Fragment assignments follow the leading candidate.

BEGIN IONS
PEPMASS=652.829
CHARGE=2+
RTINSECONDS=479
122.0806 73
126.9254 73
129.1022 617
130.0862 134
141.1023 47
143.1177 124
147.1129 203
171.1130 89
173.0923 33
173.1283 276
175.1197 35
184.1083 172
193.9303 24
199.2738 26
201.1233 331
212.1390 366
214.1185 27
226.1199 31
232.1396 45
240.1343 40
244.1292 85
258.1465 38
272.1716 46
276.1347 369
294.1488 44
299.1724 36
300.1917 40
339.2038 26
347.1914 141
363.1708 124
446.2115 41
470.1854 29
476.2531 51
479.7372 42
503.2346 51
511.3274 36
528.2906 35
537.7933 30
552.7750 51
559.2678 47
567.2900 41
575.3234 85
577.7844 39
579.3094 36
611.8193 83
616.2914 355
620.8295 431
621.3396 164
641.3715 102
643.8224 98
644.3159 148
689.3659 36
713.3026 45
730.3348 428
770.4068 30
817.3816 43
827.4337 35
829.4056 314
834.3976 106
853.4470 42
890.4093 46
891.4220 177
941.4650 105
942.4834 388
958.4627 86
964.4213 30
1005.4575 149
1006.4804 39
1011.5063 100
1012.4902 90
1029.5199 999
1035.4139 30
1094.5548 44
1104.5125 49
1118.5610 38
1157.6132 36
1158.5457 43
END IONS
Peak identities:
- 129.1022: y1-H2O
- 620.8295: p-CH4SO++
- 730.3348: y7
- 942.4834: y9
- 276.1347: b2
- 212.1390: b2-CH4SO
- 616.2914: y6
- 201.1233: internal-SL
- 829.4056: y8
- 173.1283: internal-SL-CO
- 147.1129: y1
- 644.3159: p-NH3++
- 347.1914: y3
- 130.0862: y1-NH3
- 363.1708: b3
- 1011.5063: b10-H2O
- 643.8224: p-H2O++
- 1012.4902: b10-NH3
- 958.4627: b9
- 575.3234: b5
- 476.2531: b4
- 559.2678: y5
- 713.3026: y7-NH3
- 1158.5457: b11
- 479.7372: b9++
- 300.1917: internal-SLV
- 258.1465: y2-H2O
- 1157.6132: y11
- 689.3659: b6
- 579.3094: y11++
- 299.1724: b3-CH4SO
- 214.1185: internal-VN
Peptide call: M(ox)KSLVNGPDAEK
Confidence in the match: high, 99%
Chemical formula: C54H93N15O20S
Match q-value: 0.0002
Observed mass: 1303.643 Da
Order not shown by the fragments: P8-D9, A10-E11

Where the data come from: Protease used: trypsin. Ions fragmented via HCD.